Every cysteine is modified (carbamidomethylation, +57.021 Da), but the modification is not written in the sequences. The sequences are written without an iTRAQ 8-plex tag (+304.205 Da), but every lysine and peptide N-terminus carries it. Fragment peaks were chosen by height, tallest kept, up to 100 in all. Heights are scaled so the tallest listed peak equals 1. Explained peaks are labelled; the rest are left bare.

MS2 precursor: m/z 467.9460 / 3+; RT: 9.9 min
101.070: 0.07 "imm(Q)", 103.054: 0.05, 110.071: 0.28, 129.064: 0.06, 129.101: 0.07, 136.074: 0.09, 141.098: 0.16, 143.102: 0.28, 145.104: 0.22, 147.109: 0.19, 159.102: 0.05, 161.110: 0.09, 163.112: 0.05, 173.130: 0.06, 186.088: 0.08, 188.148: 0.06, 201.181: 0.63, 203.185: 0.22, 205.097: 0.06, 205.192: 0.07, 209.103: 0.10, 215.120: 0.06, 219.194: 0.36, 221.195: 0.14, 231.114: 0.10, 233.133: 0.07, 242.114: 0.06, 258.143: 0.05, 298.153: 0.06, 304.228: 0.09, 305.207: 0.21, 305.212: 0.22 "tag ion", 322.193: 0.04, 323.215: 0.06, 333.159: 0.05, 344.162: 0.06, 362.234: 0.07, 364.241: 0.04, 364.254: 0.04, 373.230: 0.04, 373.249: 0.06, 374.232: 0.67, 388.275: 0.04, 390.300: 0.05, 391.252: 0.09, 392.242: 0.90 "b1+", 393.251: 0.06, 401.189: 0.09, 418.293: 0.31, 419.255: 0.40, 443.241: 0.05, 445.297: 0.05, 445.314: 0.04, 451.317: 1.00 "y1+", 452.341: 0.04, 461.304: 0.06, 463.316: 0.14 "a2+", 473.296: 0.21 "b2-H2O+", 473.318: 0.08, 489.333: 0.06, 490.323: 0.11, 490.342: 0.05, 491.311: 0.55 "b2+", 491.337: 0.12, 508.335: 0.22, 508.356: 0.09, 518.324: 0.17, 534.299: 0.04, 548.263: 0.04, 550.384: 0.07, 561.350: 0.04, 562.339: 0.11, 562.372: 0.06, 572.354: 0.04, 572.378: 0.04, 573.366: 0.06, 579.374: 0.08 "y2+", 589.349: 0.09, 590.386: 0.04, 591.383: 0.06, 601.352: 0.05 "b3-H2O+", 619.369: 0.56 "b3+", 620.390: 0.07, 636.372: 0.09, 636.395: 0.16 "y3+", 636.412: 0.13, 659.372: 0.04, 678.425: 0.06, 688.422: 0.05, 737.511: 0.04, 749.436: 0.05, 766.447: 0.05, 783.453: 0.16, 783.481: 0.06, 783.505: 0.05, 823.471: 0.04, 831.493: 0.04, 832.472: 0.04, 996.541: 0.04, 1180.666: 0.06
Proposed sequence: SVQFGQK (99%)
Theoretical neutral mass: 1400.8237 Da | Precursor mass error: -5.4 ppm | Backbone bonds with an ion: 6 of 6 | Residues the ladder does not order: none

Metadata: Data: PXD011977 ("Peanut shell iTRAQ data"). The sample originates from Arachis hypogaea. Recorded for this sample: run type: fraction series; material: shell; extract: high-pH reversed-phase peptide fraction; itraq channels: mixed treatment conditions. Enzymatic digestion was performed using trypsin. The spectra were recorded on TripleTOF 5600.